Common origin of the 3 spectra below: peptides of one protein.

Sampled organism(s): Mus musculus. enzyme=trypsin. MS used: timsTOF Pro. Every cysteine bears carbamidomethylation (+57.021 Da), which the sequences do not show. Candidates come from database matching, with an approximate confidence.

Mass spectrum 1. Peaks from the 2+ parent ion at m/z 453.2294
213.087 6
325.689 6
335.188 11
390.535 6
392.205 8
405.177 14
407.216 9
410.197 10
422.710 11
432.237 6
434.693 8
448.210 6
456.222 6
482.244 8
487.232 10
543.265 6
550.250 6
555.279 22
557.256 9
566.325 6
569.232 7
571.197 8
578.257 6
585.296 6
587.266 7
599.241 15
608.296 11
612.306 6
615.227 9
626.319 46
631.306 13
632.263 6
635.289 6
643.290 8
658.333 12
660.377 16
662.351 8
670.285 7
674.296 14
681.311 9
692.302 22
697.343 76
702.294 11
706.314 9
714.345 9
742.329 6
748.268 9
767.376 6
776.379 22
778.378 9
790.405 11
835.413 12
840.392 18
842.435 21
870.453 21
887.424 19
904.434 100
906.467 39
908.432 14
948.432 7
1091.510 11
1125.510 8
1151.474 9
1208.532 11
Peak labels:
335.188,y3 +STK
555.279,y5 +YG
626.319,y6 +A
697.343,y7 +A
608.296,y6-H2O
Peptide call: AHAAYGSTK
Assignment confidence: 95%

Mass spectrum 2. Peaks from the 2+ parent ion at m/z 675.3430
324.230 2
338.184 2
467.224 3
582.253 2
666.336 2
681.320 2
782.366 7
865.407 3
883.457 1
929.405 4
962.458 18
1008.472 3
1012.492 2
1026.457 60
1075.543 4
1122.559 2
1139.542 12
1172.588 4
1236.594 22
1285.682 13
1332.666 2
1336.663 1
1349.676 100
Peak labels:
338.184,y2 +YR
467.224,y3 +E
582.253,y4 +D
681.320,y5 +V
782.366,y6 +T
929.405,y7 +M[Oxidation]
1026.457,y8 +P
1139.542,y9 +L
1236.594,y10 +P
324.230,b3 +IPL
883.457,b8
1012.492,b9 +E
865.407,y7-CH4SO
962.458,y8-CH4SO
1075.543,y9-CH4SO
1172.588,y10-CH4SO
666.336,precursor-H2O++
1349.676,precursor
Peptide call: IPLPM[Oxidation]TVDEYR
Assignment confidence: 99%

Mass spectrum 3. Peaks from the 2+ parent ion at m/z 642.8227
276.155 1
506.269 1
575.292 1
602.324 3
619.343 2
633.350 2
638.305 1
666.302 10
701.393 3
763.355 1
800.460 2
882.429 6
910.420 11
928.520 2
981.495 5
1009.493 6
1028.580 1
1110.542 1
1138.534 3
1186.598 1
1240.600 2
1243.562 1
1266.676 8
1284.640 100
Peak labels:
276.155,y2 +EK
619.343,y5 +PFV
506.269,b4
666.302,b5 +C
763.355,b6 +P
910.420,b7 +F
1009.493,b8 +V
1138.534,b9 +E
638.305,a5
882.429,a7
981.495,a8
1110.542,a9
1284.640,precursor
Peptide call: TRFTCPFVEK
Assignment confidence: 99%

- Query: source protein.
  Membrane-associated phosphatidylinositol transfer protein 2 (Pitpnm2, Q6ZPQ6).

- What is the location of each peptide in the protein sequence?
  IPLPMTVDEYR (8-18), TRFTCPFVEK (97-106), AHAAYGSTK (1190-1198).

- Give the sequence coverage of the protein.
  2%, that is 30 of 1335 residues.